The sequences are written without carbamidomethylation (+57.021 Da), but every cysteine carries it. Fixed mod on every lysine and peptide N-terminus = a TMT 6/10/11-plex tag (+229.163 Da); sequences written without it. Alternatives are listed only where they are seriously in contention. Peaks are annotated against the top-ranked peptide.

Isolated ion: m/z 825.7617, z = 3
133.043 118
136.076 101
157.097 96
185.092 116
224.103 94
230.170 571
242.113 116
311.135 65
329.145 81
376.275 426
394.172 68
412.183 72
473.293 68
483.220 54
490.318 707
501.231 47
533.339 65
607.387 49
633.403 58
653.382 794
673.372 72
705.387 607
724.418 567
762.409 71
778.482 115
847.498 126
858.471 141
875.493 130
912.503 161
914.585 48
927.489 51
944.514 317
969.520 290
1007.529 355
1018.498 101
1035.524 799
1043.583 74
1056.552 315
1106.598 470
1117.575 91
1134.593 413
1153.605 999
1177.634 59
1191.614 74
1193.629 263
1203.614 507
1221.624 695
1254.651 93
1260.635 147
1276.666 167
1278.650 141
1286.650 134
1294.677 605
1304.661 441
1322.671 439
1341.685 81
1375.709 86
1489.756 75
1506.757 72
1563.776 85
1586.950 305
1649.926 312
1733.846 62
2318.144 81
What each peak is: 133.043: immonium C(cam) | 136.076: immonium Y | 157.097: int. PS-CO | 185.092: int. PS | 224.103: int. PSG-H2O | 230.170: tag ion | 242.113: int. PSG | 329.145: int. PSGS | 376.275: y1 | 473.293: y2-NH3 | 490.318: y2 | 501.231: int. PSGSTA | 533.339: b2 | 653.382: y3 | 705.387: b4 | 724.418: y4 | 762.409: b5 | 847.498: a6 | 858.471: b6-NH3 | 875.493: b6 | 912.503: y6 | 969.520: y7 | 1007.529: a7 | 1018.498: b7-NH3 | 1035.524: b7 | 1056.552: y8 | 1106.598: a8 | 1117.575: b8-NH3 | 1134.593: b8 | 1153.605: y9 | 1193.629: a9 | 1203.614: b9-H2O | 1221.624: b9 | 1254.651: y10 | 1294.677: a10 | 1304.661: b10-H2O | 1322.671: b10 | 1341.685: y11 | 1506.757: b12 | 1563.776: b13 | 1733.846: b15-H2O
Match: FRGDGLCVSTPSGSTAYNK
Confidence: near certain
Mods: only the fixed ones
Monoisotopic mass: 2474.2630 Da
Cleavages seen: 15 of 18
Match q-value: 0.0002
Protein match: NAD kinase (nadK, P65776)
Location: 148-166
Taxon: Staphylococcus aureus
Precursor neutral mass: 2474.263 Da
Order not shown by the fragments: F1-R2, G3-D4, S14-T15

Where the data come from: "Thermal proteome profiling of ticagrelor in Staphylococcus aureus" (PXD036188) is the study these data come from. The sample derives from Staphylococcus aureus. Recorded for this sample: tmt mix: ticagrelor doses and temperatures (2D thermal proteome profiling). The proteins were cleaved with trypsin. Acquired on Q Exactive.